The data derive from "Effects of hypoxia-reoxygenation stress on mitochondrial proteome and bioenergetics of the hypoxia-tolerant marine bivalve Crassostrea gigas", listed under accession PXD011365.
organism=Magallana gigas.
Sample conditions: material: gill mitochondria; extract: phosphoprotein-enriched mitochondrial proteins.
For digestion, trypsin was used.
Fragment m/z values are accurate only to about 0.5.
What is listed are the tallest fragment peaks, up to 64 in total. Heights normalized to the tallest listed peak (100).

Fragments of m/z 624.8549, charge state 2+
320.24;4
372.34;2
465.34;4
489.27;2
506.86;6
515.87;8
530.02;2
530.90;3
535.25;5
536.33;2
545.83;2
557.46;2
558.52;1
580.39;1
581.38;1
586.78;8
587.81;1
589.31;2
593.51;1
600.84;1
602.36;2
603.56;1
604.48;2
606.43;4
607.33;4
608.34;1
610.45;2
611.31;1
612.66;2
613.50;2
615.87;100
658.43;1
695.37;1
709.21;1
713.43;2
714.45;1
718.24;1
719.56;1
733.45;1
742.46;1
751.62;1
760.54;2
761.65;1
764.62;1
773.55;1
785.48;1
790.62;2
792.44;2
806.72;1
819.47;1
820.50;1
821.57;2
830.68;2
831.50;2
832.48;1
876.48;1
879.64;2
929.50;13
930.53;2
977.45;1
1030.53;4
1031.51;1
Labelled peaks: 929.50 y_9, 465.34 y_9(2+), 1030.53 y_10 +T, 515.87 y_10(2+), 589.31 y_11(2+) +F, 320.24 b_3 +AFT, 506.86 y_10-H2O(2+), 615.87 p-H2O(2+), 930.53 y_9+i, 1031.51 y_10+i
Likeliest peptide: AFTPVLMGTALK [99%]
Modified residues: none
Theoretical neutral mass: 1247.6948 Da
Error: +0.4 ppm
Matched intensity: 61%
Bonds covered: 3 of 11
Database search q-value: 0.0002
Observed mass: 1247.695 Da
Order not shown by the fragments: P4-K12